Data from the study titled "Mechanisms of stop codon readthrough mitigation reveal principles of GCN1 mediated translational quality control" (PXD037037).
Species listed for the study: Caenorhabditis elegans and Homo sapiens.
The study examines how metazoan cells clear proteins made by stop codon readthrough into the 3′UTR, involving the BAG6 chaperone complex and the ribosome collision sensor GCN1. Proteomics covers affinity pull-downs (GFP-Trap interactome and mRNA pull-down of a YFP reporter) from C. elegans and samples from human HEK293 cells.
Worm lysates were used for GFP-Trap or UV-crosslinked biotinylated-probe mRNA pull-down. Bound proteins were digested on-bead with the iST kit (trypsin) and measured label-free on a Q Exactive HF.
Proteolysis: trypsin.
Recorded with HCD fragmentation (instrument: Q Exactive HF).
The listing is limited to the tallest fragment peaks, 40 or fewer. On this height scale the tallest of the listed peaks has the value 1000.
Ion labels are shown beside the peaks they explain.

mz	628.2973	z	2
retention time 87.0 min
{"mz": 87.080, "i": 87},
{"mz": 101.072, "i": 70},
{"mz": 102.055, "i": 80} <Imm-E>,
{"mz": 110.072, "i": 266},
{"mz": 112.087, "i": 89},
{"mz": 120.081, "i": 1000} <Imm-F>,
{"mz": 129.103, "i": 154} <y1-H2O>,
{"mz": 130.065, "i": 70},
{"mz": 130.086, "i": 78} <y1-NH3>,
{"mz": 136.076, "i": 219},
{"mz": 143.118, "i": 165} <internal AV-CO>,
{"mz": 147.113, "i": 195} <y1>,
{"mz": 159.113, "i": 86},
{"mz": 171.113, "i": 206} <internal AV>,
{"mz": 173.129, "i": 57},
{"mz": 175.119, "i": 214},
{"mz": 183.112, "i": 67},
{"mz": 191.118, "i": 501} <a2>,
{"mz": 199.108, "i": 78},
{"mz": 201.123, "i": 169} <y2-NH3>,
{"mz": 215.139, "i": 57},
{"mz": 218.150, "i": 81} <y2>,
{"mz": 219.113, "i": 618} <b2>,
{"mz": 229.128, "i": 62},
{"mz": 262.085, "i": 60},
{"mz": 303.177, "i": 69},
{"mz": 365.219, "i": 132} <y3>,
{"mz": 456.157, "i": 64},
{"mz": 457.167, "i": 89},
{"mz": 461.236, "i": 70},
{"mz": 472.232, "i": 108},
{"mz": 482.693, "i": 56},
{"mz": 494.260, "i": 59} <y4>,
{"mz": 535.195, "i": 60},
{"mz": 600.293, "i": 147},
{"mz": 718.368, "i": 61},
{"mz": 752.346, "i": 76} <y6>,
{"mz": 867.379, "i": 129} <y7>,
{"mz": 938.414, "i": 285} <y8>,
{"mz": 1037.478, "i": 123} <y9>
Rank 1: FAVADEEEFAK (99%)
Modifications: none
Elemental formula: C57H82N12O20
Precursor mass error: +2.6 ppm
Matched intensity: 65%
Organism: Caenorhabditis elegans
Precursor neutral mass: 1254.580 Da
Residues whose order the peaks leave open: F1-A2